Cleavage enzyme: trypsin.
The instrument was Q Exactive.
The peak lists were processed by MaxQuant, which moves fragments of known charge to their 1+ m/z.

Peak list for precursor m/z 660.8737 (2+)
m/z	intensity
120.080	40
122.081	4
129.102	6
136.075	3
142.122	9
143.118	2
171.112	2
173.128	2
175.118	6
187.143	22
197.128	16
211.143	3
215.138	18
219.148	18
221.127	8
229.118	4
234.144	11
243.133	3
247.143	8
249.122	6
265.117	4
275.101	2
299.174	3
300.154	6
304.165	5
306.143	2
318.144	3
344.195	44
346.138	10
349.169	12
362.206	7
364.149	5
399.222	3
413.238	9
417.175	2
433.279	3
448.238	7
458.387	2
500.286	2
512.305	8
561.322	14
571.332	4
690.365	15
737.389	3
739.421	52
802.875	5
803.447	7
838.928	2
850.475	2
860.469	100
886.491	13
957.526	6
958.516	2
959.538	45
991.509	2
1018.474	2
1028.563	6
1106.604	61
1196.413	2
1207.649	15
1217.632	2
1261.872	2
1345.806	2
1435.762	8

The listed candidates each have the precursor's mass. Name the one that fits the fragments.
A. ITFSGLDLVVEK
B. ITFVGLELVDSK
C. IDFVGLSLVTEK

B, namely ITFVGLELVDSK.

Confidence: 99%
Peak identities: Imm-F = 120.08, y1-H2O = 129.10, GL-CO internal = 143.12, GL internal = 171.11, a2 = 187.14, b2-H2O = 197.13, b2 = 215.14, FV-CO internal = 219.15, TF-CO internal = 221.13, y2 = 234.14, LE internal = 243.13, FV internal = 247.14, TF internal = 249.12, GLE internal = 300.15, FVG internal = 304.17, b3-H2O = 344.20, y3 = 349.17, b3 = 362.21, VGLE internal = 399.22, GLEL internal = 413.24, y4 = 448.24, b5-H2O = 500.29, y5 = 561.32, y6 = 690.37, y7 = 803.45, y8 = 860.47, y9 = 959.54, y10 = 1106.60, y11 = 1207.65